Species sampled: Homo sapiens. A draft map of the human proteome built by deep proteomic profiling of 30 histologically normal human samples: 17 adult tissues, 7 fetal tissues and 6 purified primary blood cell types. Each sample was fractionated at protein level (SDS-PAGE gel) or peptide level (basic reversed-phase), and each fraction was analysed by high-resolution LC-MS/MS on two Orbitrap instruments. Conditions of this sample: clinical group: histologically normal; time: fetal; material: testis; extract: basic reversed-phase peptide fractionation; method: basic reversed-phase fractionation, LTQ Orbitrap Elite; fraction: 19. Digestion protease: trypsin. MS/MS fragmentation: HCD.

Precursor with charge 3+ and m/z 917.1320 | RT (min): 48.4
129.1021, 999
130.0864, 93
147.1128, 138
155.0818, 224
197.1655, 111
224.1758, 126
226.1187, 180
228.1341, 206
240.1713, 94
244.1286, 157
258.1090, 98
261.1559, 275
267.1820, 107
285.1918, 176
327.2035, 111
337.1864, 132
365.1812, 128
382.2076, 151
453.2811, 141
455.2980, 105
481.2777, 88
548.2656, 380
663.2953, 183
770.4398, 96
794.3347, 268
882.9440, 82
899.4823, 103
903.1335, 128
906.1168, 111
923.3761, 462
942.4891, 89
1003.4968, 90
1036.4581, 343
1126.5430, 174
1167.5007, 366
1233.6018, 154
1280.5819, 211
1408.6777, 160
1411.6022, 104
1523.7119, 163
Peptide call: [+43.0058]-KLNVTEQEKIDKLMIEMDGTENK
Certainty: firm
Chemical formula: C115H197N31O42S2
Calculated mass: 2748.3674 Da
Error: +2.5 ppm
Matched intensity: 72%
Measured neutral mass: 2748.374 Da
Order not fixed by the main ion series: K1-L2, N3-V4, T5-E8, K9-I10, G19-E21
Peak annotations:
y1-H2O: 129.1021
y1-NH3: 130.0864
y1: 147.1128
internal-LN: 228.1341
y2-NH3: 244.1286
internal-EQ: 258.1090
y2: 261.1559
b2-H2O: 267.1820
b2: 285.1918
internal-LNV: 327.2035
b3-NH3: 382.2076
b4-NH3: 481.2777
y5: 548.2656
y6: 663.2953
y7: 794.3347
y15 2+: 882.9440
y8: 923.3761
y9: 1036.4581
y19 2+: 1126.5430
y10: 1167.5007
y11: 1280.5819
y12: 1408.6777
y13: 1523.7119